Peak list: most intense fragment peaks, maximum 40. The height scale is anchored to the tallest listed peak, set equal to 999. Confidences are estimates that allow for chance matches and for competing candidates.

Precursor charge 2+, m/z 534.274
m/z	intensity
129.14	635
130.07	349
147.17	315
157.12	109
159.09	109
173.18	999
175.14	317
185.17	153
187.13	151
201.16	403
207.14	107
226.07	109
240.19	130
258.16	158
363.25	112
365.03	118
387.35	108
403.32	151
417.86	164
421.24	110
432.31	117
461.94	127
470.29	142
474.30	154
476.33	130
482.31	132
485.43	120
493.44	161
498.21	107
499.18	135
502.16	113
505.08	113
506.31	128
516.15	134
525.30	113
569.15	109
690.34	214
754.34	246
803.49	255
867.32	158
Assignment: GAPLMKRS[+79.9663]K
How sure: 80%
Next best: SLLGQSM[+15.9949]STK, probability 10%
Interpreted peaks (first sequence): [(147.17, "y(1)"), (129.14, "b(2)"), (226.07, "b(3)"), (470.29, "y(3) or b(5)"), (485.43, "parent-98(2+)"), (525.30, "parent-18(2+)")]

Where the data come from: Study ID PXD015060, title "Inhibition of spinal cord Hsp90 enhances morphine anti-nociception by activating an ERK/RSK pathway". Taxon: Mus musculus. The sample: material: spinal cord lysate; extract: SDS-PAGE gel slice, in-gel trypsin digest. Spectra from Orbitrap Fusion Lumos. MS2 resolution: low (0.5 m/z tolerance).